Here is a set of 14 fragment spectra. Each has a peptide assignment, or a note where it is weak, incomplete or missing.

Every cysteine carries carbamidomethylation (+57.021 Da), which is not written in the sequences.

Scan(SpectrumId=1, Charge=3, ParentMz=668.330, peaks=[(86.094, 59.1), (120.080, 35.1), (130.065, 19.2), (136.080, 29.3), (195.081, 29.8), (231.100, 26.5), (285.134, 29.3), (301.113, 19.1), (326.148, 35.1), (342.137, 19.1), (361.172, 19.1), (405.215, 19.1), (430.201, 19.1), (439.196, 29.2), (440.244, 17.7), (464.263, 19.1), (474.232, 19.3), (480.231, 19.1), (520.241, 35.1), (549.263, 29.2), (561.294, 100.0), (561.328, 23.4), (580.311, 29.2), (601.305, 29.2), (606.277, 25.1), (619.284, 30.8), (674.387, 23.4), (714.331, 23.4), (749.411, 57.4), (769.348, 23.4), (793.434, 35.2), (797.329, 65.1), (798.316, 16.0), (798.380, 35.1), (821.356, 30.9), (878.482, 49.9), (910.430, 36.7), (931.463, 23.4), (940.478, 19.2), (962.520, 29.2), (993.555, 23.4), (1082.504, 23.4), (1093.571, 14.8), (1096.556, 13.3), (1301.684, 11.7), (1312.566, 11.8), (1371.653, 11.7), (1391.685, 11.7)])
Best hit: no reliable match

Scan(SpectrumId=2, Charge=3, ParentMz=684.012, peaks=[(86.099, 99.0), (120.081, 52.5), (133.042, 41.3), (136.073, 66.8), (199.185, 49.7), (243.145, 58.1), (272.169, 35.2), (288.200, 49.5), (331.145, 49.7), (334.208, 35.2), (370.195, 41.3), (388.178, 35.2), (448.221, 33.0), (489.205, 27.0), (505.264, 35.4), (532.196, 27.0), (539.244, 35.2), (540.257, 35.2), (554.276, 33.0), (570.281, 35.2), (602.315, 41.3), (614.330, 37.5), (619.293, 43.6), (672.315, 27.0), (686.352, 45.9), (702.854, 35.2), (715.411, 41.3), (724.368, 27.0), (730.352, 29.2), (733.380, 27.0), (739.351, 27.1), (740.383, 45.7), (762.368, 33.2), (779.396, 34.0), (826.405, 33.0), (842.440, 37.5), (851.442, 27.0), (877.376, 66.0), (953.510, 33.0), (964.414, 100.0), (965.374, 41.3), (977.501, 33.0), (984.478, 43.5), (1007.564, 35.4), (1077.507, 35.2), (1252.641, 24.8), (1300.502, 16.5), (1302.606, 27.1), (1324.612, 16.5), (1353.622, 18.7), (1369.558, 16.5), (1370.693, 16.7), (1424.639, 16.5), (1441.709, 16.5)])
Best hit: unknown

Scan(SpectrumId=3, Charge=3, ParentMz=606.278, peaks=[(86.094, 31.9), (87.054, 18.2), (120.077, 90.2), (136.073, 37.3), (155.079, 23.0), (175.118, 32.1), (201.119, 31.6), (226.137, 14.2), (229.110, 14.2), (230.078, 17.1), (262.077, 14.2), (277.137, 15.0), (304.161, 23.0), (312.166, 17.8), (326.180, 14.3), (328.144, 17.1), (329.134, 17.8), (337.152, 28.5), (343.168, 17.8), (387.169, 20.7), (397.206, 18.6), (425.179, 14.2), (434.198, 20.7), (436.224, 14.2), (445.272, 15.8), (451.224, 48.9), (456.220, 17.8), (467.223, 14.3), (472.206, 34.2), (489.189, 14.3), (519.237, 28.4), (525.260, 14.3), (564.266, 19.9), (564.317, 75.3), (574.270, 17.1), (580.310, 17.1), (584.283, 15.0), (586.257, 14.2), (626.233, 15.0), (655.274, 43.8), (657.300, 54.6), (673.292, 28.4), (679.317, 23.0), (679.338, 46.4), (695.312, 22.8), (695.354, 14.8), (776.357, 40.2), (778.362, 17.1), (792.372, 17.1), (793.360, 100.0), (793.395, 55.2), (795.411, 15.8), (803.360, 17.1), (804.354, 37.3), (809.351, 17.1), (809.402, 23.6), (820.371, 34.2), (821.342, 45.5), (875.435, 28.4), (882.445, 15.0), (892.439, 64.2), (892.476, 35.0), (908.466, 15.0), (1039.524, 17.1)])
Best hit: no confident match

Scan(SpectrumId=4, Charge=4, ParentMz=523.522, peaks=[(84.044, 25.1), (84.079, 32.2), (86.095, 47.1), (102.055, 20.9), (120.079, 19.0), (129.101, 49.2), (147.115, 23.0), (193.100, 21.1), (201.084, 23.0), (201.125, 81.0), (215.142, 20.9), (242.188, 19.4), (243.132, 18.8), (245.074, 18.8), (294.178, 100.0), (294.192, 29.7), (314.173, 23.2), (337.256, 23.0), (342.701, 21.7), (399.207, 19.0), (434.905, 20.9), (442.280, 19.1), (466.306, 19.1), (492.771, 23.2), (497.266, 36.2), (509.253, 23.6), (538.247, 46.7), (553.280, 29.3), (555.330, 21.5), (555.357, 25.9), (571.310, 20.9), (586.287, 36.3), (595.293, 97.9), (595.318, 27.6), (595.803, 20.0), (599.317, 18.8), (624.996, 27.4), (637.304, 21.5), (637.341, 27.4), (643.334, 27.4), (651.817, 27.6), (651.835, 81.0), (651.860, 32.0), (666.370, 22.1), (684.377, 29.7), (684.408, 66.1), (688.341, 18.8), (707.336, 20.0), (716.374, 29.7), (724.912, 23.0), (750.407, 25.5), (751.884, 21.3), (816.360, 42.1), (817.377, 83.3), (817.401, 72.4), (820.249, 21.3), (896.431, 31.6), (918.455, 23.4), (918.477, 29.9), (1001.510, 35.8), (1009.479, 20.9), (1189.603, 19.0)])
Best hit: no reliable match

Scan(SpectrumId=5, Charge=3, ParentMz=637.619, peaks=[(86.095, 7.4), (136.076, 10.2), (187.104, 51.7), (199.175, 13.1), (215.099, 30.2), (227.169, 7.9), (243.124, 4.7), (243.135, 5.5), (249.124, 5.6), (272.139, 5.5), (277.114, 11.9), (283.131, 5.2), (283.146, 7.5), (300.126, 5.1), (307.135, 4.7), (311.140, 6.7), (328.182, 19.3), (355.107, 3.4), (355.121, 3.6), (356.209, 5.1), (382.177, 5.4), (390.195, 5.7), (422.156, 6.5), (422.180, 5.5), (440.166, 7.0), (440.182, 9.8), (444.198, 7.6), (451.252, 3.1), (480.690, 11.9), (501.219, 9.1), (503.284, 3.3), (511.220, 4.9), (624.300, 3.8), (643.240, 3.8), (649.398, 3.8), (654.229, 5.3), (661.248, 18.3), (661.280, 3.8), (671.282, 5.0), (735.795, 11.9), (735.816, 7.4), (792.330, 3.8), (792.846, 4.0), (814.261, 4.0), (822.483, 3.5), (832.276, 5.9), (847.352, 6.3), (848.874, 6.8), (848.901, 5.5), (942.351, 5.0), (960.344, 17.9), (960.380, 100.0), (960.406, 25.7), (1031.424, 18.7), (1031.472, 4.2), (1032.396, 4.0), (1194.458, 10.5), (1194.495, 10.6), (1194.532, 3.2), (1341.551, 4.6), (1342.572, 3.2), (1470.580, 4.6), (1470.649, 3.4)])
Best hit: none found

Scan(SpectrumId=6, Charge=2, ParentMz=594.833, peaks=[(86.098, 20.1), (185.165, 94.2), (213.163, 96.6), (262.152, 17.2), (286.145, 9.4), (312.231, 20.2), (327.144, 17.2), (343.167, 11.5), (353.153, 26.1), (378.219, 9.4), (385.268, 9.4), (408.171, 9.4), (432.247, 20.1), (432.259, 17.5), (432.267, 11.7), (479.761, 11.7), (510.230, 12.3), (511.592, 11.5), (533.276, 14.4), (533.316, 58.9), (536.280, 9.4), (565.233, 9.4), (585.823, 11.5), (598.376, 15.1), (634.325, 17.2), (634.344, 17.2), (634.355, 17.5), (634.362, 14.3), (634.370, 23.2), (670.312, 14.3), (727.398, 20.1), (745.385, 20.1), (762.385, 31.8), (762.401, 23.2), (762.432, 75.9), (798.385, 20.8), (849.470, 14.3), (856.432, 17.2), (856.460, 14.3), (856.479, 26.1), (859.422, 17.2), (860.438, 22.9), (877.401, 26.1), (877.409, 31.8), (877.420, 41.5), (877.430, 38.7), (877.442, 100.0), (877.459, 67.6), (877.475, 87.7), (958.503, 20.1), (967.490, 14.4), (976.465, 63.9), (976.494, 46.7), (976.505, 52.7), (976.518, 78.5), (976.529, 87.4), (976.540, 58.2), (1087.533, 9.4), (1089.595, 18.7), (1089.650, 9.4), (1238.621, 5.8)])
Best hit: unknown

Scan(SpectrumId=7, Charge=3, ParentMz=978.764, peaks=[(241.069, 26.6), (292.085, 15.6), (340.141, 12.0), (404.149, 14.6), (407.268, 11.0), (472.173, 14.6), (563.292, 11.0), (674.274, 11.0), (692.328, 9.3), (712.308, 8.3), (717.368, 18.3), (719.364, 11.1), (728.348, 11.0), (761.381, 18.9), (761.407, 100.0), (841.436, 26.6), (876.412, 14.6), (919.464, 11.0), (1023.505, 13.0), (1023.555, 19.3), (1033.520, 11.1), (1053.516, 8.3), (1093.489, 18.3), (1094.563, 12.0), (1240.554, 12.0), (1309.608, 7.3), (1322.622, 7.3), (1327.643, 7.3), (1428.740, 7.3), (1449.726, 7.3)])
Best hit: no reliable match

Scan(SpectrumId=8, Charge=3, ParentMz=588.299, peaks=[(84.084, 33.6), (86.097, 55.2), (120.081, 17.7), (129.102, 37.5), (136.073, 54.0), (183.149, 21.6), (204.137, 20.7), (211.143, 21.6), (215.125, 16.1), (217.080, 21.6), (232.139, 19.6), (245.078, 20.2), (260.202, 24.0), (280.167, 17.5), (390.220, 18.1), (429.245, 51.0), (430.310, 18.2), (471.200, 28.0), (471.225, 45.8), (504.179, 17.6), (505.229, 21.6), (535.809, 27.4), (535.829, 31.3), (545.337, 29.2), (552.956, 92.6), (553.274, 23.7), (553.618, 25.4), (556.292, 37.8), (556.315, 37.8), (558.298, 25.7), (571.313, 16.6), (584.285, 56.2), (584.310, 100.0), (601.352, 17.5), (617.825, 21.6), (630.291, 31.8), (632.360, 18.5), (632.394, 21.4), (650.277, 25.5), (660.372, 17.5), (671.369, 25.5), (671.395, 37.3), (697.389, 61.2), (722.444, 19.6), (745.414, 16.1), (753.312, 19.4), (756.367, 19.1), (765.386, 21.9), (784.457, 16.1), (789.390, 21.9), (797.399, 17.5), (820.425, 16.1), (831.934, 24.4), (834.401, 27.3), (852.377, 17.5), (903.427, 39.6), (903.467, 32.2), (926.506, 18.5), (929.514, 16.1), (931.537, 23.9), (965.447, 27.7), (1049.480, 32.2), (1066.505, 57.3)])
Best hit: no confident match

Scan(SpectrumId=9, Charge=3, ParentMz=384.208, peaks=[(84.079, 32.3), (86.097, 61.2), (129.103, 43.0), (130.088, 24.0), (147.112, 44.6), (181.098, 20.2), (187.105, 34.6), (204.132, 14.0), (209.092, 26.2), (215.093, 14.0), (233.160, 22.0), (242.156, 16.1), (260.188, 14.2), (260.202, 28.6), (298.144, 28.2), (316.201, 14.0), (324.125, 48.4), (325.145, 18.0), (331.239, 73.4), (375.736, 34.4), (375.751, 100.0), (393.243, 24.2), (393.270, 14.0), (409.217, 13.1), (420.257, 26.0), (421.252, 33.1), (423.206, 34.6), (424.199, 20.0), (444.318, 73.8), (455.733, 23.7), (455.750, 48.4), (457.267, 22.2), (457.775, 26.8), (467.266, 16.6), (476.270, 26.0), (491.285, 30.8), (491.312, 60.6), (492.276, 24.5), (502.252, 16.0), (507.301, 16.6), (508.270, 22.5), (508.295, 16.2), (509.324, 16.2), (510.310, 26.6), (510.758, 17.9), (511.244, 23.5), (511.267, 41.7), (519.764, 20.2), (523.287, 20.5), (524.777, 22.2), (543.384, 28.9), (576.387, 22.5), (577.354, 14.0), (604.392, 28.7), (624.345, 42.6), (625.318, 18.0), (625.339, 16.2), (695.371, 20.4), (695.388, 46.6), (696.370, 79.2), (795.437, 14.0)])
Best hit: no reliable match

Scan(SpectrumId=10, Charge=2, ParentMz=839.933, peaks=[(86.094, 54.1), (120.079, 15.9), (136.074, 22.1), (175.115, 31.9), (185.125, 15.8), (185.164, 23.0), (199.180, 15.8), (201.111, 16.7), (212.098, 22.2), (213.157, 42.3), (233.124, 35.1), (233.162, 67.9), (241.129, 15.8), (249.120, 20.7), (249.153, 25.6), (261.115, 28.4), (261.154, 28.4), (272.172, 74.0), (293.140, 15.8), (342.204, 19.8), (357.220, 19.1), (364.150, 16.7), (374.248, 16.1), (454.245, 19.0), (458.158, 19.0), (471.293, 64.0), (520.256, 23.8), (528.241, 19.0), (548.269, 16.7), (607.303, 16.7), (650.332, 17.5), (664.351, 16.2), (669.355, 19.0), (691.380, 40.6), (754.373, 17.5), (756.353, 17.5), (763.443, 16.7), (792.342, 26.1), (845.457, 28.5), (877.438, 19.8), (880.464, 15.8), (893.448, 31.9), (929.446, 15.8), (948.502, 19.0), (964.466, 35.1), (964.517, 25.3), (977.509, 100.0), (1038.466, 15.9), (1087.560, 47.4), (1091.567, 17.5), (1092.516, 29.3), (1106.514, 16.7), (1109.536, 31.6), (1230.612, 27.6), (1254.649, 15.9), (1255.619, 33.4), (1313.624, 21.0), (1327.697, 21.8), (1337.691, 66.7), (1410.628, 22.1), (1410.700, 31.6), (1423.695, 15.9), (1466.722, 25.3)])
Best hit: unidentified

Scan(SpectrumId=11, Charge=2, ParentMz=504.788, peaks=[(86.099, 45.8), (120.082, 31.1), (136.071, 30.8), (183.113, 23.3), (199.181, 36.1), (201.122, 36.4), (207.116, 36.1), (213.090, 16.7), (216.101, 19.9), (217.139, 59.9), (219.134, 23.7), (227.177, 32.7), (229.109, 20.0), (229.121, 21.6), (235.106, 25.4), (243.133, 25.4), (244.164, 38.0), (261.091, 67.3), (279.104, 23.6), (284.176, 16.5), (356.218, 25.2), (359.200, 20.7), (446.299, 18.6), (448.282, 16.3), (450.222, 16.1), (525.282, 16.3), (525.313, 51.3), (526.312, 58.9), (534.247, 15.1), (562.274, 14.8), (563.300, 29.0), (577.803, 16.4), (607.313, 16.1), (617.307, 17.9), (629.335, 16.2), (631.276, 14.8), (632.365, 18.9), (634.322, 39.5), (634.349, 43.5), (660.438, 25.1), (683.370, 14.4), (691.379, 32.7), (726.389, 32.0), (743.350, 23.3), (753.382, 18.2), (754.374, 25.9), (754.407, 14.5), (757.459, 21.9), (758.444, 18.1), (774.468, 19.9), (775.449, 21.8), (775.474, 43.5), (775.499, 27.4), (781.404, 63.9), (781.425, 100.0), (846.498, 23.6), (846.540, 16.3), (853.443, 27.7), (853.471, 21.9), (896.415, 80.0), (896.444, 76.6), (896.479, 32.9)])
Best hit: YANTLLSVK
Probability correct: 0.30
Fragment annotation: 86.099 L/I immonium | 207.116 a2 | 235.106 b2 | 446.299 y4 | 660.438 y6 | 757.459 y7-NH3 | 774.468 y7

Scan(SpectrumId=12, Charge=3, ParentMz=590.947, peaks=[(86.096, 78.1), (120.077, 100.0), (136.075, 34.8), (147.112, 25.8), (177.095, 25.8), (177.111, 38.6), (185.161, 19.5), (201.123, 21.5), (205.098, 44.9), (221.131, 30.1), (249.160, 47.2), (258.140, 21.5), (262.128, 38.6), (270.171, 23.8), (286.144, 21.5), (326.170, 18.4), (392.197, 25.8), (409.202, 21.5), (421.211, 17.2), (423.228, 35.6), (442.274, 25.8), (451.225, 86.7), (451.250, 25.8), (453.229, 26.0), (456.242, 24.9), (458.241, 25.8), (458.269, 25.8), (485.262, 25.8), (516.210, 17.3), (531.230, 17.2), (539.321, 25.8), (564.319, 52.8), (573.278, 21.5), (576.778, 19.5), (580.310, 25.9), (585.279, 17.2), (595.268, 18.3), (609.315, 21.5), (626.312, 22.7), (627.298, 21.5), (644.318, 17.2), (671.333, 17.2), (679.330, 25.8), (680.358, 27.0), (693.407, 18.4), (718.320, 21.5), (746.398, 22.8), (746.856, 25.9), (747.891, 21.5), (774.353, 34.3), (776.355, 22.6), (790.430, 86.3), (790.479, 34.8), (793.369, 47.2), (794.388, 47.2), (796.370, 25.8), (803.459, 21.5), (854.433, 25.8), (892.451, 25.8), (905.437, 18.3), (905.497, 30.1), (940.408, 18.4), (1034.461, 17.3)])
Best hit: no reliable match

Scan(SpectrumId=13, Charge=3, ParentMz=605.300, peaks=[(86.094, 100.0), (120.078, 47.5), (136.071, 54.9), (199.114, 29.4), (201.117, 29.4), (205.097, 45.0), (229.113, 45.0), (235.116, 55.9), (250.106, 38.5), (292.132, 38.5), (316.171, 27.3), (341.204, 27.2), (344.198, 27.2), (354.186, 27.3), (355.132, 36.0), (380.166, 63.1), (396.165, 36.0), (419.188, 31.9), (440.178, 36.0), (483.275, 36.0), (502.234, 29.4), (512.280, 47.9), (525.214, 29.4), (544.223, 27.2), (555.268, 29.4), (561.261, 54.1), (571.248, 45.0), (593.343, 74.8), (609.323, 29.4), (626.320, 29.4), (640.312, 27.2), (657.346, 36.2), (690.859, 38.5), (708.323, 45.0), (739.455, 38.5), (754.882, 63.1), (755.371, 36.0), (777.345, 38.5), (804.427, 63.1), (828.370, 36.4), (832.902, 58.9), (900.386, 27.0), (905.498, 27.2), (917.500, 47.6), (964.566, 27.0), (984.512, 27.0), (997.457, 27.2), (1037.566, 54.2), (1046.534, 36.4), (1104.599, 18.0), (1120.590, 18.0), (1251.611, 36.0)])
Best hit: unassigned

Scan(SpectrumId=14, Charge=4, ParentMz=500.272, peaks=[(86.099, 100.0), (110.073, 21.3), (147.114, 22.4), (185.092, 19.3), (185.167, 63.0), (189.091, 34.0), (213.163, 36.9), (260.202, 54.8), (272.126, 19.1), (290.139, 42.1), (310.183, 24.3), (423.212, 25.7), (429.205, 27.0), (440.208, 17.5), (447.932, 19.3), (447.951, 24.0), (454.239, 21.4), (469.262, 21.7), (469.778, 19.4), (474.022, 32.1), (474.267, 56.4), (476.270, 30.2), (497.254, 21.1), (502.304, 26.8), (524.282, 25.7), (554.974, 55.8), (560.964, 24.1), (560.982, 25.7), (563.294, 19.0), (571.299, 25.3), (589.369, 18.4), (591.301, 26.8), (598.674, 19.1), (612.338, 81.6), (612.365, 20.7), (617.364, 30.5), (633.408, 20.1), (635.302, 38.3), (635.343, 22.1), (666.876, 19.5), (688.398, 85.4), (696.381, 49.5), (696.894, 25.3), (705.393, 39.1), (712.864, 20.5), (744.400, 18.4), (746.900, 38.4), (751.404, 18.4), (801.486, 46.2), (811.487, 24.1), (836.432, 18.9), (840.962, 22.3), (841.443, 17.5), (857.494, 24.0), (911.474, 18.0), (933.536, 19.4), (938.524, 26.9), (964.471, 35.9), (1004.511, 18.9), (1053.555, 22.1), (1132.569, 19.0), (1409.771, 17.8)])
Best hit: unassigned

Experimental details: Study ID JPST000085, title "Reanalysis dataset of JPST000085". Sample origin: Homo sapiens. Deep single-shot proteome profiling of a human induced pluripotent stem cell line using a two-meter monolithic silica C18 capillary column without prefractionation. There are no experimental groups; runs appear to be repeated analyses of three samples. Proteins were subjected to digestion with trypsin. Instrument for these spectra: TripleTOF 5600.